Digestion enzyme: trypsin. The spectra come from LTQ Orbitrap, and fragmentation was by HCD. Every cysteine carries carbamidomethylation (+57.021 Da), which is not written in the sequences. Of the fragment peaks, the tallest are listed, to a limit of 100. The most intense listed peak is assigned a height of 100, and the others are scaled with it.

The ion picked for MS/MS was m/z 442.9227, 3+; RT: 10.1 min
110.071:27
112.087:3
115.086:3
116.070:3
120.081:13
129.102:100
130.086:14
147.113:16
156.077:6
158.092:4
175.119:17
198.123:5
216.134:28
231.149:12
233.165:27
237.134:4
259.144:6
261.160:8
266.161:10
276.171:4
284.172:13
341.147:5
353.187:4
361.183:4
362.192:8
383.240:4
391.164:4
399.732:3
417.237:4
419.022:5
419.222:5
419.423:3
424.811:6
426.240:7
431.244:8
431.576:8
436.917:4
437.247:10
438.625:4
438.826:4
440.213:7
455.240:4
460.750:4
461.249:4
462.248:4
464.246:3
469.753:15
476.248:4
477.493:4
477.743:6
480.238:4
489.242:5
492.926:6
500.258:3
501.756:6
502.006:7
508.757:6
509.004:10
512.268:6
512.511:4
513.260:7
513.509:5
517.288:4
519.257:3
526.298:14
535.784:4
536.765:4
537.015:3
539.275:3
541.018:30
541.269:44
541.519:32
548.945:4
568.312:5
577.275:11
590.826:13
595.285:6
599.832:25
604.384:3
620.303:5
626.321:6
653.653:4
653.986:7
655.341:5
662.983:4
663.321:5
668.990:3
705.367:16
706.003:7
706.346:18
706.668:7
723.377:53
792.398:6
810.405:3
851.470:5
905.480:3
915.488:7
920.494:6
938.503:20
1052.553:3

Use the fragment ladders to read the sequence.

Taking the precursor at m/z 442.9227 with its charge of 3+, we get a neutral mass of 1325.746 Da.

Starting from water plus a proton (19.018), the y series reads from the C-terminus:
y1 147.113: +128.095 = K
y2 284.172: +137.059 = H
y3 383.240: +99.068 = V
y5 626.321: +243.081 = a mass that would fit D + Q, or E + N, or G + W
y6 723.377: +97.056 = P
y7 851.470: +128.093 = K
y8 938.503: +87.033 = S
From: last y ion; to: whole peptide (MH+); difference: 388.25 = a gap, left open

We read the b series from the N-terminus, starting from a proton (1.007):
b2 276.171: +275.164 = a mass that would fit F + K
b 604.384: +328.213 = a gap, left open

Given the precursor mass, the b ion at 276.171 and the y ion at 938.503 break bonds that are 113.09 apart: L/I

These steps get as far as (275.164 Da)LSKP(243.081 Da)VHK, leaving the gaps open. Any L could be I.

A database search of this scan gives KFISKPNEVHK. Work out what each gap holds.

Gap 275.164 -> KF (275.163)
Gap 243.081 -> NE (243.086)
Peptide mass: 1325.746 Da (calculated).

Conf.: firm, 99%
Identified fragments: y_1 147.113 | y_2 284.172 | y_3 383.240 | y_5 626.321 | y_6 723.377 | y_6++ 362.192 | y_7 851.470 | y_7++ 426.240 | y_8 938.503 | y_8++ 469.753 | y_9++ 526.298 | y_10++ 599.832 | b_2 276.171 | b_5 604.384 | b_10++ 590.826 | y_1-H2O 129.102 | y_1-NH3 130.086 | y_2-H2O 266.161 | y_6-H2O 705.367 | y_6-NH3 706.346 | y_6-H2O++ 353.187 | y_7-H2O++ 417.237 | y_8-H2O 920.494 | y_8-H2O++ 460.750 | y_9-H2O++ 517.288 | b_2-NH3 259.144 | b_7-NH3++ 399.732 | b_8-NH3++ 464.246 | prec-H2O+++ 436.917 | prec-NH3+++ 437.247 | int(PNE) 341.147 | int(PNEV) 440.213 | int(PNEVH) 577.275 | imm. H 110.071 | imm. F 120.081 | y_8-H2O++ iso1 461.249